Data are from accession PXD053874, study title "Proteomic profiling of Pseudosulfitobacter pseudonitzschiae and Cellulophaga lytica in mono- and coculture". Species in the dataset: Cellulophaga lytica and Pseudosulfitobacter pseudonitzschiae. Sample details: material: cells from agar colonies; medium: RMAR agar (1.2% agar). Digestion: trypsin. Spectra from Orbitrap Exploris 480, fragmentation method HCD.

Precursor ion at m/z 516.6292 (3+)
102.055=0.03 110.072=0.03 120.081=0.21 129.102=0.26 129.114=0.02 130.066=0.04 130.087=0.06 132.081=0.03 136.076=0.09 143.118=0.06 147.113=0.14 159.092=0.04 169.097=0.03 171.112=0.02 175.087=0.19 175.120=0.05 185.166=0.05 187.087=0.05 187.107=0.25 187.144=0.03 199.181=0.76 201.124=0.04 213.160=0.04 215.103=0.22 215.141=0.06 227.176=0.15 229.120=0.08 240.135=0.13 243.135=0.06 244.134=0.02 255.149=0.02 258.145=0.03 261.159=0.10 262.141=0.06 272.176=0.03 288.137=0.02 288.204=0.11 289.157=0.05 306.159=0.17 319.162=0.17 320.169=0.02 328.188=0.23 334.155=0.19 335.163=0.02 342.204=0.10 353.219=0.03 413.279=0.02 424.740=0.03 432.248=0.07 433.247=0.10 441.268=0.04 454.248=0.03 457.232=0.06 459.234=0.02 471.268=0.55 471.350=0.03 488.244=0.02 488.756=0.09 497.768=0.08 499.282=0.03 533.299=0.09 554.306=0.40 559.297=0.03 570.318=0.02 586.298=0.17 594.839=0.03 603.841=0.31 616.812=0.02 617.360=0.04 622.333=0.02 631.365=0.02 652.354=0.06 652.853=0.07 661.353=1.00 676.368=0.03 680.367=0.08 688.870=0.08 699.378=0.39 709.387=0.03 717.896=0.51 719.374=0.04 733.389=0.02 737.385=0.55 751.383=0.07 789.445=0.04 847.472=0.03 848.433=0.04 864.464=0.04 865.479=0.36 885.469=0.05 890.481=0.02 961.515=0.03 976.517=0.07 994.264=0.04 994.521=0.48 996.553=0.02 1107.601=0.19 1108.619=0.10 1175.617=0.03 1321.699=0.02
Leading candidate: IIDVIEKGFTLGDK
P(correct): 99%
Modified residues: none
Elemental formula: C71H118N16O22
Calculated mass: 1546.8607 Da
Matched intensity: 69%
Backbone bonds with an ion: 13 of 13
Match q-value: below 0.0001
Protein's organism: Cellulophaga lytica
Assignments: 102.055 E immonium | 120.081 F immonium | 129.102 y(1)-H2O | 130.087 y(1)-NH3 | 143.118 internal LG-CO | 147.113 y(1) | 171.112 internal LG | 185.166 internal VI-CO | 187.107 internal DV-CO | 187.144 internal TL-CO | 199.181 a(2) | 201.124 internal ID-CO | 213.160 internal VI | 215.103 internal DV | 215.141 internal TL | 227.176 b(2) | 229.120 internal ID | 243.135 internal IE | 244.134 y(2)-H2O | 258.145 y(5)-H2O 2+ | 262.141 y(2) | 319.162 y(3) | 328.188 internal IDV | 342.204 b(3) | 413.279 a(4) | 432.248 y(4) | 433.247 y(8) 2+ | 441.268 b(4) | 457.232 internal DVIE | 488.756 y(9)-H2O 2+ | 497.768 y(9) 2+ | 533.299 y(5) | 554.306 y(10) 2+ | 594.839 y(11)-H2O 2+ | 603.841 y(11) 2+ | 652.354 y(12)-H2O 2+ | 652.853 y(12)-H2O 2+ M+1 | 661.353 y(12) 2+ | 680.367 y(6) | 709.387 y(13)-NH3 2+ | 717.896 y(13) 2+ | 719.374 y(7)-H2O | 737.385 y(7) | 847.472 y(8)-H2O | 865.479 y(8) | 976.517 y(9)-H2O | 994.521 y(9) | 1107.601 y(10) | 1321.699 y(12)